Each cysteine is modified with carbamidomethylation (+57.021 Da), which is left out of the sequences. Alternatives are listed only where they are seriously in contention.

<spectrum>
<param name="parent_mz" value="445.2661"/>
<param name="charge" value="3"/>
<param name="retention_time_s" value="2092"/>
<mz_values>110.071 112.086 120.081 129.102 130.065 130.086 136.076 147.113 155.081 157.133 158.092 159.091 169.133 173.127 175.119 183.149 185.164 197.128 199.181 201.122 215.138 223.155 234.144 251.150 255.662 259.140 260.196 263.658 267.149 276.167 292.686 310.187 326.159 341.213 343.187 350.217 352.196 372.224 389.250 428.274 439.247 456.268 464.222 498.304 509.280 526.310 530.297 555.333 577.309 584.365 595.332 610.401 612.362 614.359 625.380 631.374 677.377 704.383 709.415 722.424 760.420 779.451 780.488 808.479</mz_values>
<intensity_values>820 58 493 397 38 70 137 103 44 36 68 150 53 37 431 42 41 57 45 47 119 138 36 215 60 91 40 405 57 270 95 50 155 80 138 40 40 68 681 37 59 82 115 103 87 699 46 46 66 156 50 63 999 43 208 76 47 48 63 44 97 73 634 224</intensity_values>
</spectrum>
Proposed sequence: WRLVGPVHLTR
Confidence in the match: 0.99
Calculated mass: 1332.7779 Da
Share of listed intensity explained: 74%
Backbone bonds with an ion: 9 of 10
Neutral mass: 1332.776 Da
Annotation: 110.071: H immonium; 112.086: R-NH3 immonium; 155.081: int(GP); 158.092: y1-NH3+; 159.091: W immonium; 169.133: int(PV-CO); 175.119: y1+; 197.128: int(PV); 215.138: int(LT); 223.155: int(HL-CO); 251.150: int(HL); 259.140: y2-NH3+; 263.658: y4++; 276.167: y2+; 326.159: b2-NH3+; 343.187: b2+; 350.217: int(VHL); 352.196: int(HLT); 372.224: y3-NH3+; 389.250: y3+; 428.274: a3+; 439.247: b3-NH3+; 456.268: b3+; 509.280: y4-NH3+; 526.310: y4+; 555.333: b4+; 584.365: a5+; 595.332: b5-NH3+; 612.362: b5+; 625.380: y5+; 709.415: b6+; 722.424: y6+; 779.451: y7+; 780.488: a7+; 808.479: b7+

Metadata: Recorded for this sample: run type: standard. The fragments were produced by HCD. The sample consists of synthetic peptides.